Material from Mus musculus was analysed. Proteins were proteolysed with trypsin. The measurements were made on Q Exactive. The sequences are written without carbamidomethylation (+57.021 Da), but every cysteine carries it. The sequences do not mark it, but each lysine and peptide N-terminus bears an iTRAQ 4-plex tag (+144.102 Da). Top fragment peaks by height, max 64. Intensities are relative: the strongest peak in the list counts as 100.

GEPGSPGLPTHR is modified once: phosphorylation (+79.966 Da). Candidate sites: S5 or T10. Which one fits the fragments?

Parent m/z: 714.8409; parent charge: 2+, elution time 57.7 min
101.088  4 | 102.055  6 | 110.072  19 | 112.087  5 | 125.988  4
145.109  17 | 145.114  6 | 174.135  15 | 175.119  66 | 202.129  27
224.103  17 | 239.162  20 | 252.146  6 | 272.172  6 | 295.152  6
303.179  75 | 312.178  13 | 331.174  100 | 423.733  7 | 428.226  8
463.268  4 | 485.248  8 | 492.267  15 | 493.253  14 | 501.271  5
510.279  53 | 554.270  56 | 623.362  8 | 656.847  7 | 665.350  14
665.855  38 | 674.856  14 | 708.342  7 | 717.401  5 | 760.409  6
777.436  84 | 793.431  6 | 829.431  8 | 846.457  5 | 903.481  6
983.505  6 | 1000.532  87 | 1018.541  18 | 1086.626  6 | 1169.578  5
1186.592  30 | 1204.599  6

Answer: S5 (GEPGS(+79.97)PGLPTHR). When tested against y4 at 510.279, y5 at 623.362 and y7 at 777.436, the placement at S5 holds and the placement at T10 does not.

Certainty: 0.99
Annotated peaks: 102.055 (E immonium) | 110.072 (H immonium) | 112.087 (R-NH3 immonium) | 145.109 (intact tag) | 174.135 (a1) | 175.119 (y1) | 202.129 (b1) | 295.152 (y2-NH3) | 303.179 (a2) | 312.178 (y2) | 331.174 (b2) | 423.733 (y8-H3PO4^2+) | 428.226 (b3) | 485.248 (b4) | 492.267 (y4-H2O) | 493.253 (y4-NH3) | 510.279 (y4) | 554.270 (b5-H3PO4) | 623.362 (y5) | 665.855 (precursor-H3PO4^2+) | 708.342 (b7-H3PO4) | 760.409 (y7-NH3) | 777.436 (y7) | 846.457 (y8-H3PO4) | 903.481 (y9-H3PO4) | 1000.532 (y10-H3PO4)